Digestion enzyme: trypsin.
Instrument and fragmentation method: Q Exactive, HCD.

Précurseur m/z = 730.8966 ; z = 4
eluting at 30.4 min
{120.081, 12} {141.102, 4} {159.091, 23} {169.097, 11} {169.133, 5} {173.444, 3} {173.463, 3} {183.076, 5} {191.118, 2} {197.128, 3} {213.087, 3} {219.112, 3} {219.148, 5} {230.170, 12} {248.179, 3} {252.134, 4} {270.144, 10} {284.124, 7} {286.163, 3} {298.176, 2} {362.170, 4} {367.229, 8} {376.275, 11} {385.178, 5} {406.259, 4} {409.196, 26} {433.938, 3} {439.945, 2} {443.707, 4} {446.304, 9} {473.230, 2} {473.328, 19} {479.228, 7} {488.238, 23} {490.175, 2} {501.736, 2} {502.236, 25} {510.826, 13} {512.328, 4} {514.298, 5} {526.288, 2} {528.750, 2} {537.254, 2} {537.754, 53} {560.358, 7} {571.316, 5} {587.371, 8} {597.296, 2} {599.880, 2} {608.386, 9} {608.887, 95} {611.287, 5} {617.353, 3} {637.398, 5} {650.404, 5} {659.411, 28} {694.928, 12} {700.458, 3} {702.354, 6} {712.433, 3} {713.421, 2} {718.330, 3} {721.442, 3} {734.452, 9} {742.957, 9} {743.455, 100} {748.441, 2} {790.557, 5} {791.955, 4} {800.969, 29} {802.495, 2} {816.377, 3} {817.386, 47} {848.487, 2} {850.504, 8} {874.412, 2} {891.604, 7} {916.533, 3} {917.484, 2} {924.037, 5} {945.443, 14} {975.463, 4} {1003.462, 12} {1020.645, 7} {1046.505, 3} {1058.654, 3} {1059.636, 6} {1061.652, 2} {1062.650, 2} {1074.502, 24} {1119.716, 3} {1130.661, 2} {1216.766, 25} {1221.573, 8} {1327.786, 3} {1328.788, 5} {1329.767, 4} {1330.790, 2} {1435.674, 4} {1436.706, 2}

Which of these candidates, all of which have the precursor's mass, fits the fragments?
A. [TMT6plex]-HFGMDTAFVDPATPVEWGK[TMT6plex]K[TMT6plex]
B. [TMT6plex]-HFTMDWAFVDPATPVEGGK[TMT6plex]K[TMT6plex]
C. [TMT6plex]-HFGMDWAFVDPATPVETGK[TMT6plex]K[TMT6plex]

Choice C ([TMT6plex]-HFGMDWAFVDPATPVETGK[TMT6plex]K[TMT6plex]).

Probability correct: 99%
Ions assigned:
120.081: Imm-F
141.102: PA-CO internal
159.091: Imm-W
169.097: PA internal
169.133: PV-CO internal
191.118: AF-CO internal
197.128: PV internal
213.087: DP internal
219.112: AF internal
230.170: intact tag
252.134: PAT-H2O internal
270.144: PAT internal
284.124: DPA internal
286.163: b3(2+)
298.176: TPV internal
362.170: FVD internal
367.229: b1
376.275: y1
406.259: y7(3+)
409.196: b5(2+)
439.945: y8(3+)
446.304: y4(2+)
490.175: GMDW internal
502.236: b6(2+)
510.826: y5(2+)
514.298: b2
528.750: b7-H2O(2+)
537.754: b7(2+)
560.358: y6(2+)
571.316: b3
599.880: y7-H2O(2+)
608.887: y7(2+)
611.287: b8(2+)
650.404: y8-H2O(2+)
659.411: y8(2+)
694.928: y9(2+)
702.354: b4
718.330: b10(2+)
734.452: y10-H2O(2+)
743.455: y10(2+)
790.557: y3
800.969: y11(2+)
817.386: b5
850.504: y12(2+)
891.604: y4
924.037: y13(2+)
975.463: a6
1003.462: b6
1020.645: y5
1046.505: a7
1074.502: b7
1119.716: y6
1216.766: y7
1221.573: b8
1435.674: b10